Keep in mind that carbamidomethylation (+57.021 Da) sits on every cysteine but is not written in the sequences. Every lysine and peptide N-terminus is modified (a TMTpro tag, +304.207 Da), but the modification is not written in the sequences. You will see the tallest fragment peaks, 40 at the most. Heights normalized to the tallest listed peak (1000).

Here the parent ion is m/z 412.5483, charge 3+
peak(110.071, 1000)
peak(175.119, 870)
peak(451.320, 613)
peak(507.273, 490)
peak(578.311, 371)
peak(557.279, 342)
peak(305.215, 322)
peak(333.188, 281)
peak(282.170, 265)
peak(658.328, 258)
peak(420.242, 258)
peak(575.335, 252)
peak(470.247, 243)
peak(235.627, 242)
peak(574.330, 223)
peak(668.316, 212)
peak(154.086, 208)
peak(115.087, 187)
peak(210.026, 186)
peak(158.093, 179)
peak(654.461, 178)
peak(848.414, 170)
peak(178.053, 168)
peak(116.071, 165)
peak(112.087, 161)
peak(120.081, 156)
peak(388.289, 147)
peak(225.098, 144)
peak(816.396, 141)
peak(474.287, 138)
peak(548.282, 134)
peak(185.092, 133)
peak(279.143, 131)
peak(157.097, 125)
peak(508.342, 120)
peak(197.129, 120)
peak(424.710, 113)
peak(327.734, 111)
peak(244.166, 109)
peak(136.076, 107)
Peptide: DSATSHSAR, very high, 99%
Modified residues: only the fixed ones
Monoisotopic mass: 1234.6227 Da
Intensity explained: 56%
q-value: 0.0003
Source protein: E3 ubiquitin-protein ligase TRIM65 (Trim65, Q8BFW4)
Position in protein: 88-96
Observed mass: 1234.623 Da
Residues the ladder does not order: S7-A8
Matched peaks: 110.071 (imm. H), 112.087 (imm. R-NH3), 158.093 (y1-NH3), 175.119 (y1), 225.098 (internal SH), 235.627 (y4^2), 279.143 (y5^2), 305.215 (cleaved tag), 333.188 (y3), 420.242 (b1), 470.247 (y4), 507.273 (b2), 557.279 (y5), 578.311 (b3), 658.328 (y6), 816.396 (y8)

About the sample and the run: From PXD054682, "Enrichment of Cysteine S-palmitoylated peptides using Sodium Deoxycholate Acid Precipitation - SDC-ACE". The study covers Acyrthosiphon pisum and Mus musculus. Experimental condition: material: tissue membrane protein fraction (pooled TMT mix of six tissues); tmt channels: kidney, heart, brain, liver, brown adipose tissue, white adipose tissue (2 replicates each), tissue mixture; extract: SDC-ACE enriched de-palmitoylated peptides; method: TMTpro labelling, high pH RP fractionation, Orbitrap Exploris 480, HCD; fraction: high pH fraction 05. Enzyme used for proteolysis: trypsin. Fragmentation was done with HCD.